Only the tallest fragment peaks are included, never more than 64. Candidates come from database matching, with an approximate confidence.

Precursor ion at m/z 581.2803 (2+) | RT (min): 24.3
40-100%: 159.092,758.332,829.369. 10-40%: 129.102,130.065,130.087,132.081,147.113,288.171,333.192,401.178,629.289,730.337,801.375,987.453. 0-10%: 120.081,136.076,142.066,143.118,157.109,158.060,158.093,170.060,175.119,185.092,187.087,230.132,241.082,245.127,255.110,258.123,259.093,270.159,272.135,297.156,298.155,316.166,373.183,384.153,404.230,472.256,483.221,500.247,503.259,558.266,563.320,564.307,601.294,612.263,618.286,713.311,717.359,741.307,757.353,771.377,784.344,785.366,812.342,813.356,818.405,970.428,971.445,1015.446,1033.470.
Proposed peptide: RDEVEEAWK (very high)
Calculated monoisotopic mass: 1160.5462 Da
Error: -0.1 ppm
Bonds covered: 7 of 8
Source protein: Glucose-6-phosphate 1-dehydrogenase (zwf, B4EVU4)
Position in protein: 439-447
Taxon: Proteus mirabilis
Order taken from the database: R1-D2
Interpreted peaks: 129.102 [y1-H2O]; 130.087 [y1-NH3]; 147.113 [y1]; 159.092 [imm. W]; 241.082 [internal EE-H2O]; 255.110 [b2-NH3]; 258.123 [internal AW]; 259.093 [internal EE]; 272.135 [b2]; 316.166 [y2-NH3]; 333.192 [y2]; 373.183 [a3]; 384.153 [b3-NH3]; 401.178 [b3]; 404.230 [y3]; 483.221 [b4-NH3]; 500.247 [b4]; 601.294 [a5]; 612.263 [b5-NH3]; 629.289 [b5]; 730.337 [a6]; 741.307 [b6-NH3]; 758.332 [b6]; 801.375 [a7]; 812.342 [b7-NH3]; 829.369 [b7]; 987.453 [a8]; 1015.446 [b8]

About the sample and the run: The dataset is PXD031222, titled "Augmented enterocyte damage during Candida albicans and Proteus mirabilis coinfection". Species listed for the study: Candida albicans and Proteus mirabilis HI4320. Proteins were cut into peptides with trypsin. Spectrometer: Q Exactive HF.